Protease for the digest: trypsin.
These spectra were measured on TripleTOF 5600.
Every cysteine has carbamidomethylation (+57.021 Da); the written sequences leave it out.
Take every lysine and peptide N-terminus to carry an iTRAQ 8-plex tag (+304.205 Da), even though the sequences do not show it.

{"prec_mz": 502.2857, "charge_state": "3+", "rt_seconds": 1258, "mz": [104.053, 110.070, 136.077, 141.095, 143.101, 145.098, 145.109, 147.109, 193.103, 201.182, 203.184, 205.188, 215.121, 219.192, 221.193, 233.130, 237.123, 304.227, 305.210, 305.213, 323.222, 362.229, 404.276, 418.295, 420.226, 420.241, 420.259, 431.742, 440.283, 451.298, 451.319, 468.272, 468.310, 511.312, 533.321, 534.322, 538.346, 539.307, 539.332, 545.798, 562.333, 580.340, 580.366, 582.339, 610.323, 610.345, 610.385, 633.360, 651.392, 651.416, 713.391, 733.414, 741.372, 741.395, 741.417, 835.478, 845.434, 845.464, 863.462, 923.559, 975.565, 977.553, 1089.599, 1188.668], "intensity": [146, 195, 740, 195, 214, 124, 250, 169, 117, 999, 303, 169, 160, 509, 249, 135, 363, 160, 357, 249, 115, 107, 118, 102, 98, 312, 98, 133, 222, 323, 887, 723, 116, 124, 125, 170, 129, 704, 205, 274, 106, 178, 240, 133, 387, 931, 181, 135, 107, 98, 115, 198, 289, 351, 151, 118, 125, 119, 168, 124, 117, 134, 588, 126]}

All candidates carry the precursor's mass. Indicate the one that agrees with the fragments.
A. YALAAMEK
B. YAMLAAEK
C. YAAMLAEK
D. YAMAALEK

C, peptide YAAMLAEK.

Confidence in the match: very strong, 99%
Assignments: imm. M = 104.05, imm. Y = 136.08, cleaved tag = 305.21, a_1+ = 440.28, y_1+ = 451.32, b_1+ = 468.27, a_2+ = 511.31, b_2+ = 539.31, y_2+ = 580.37, b_3+ = 610.35, y_3+ = 651.39, a_4+ = 713.39, b_4+ = 741.40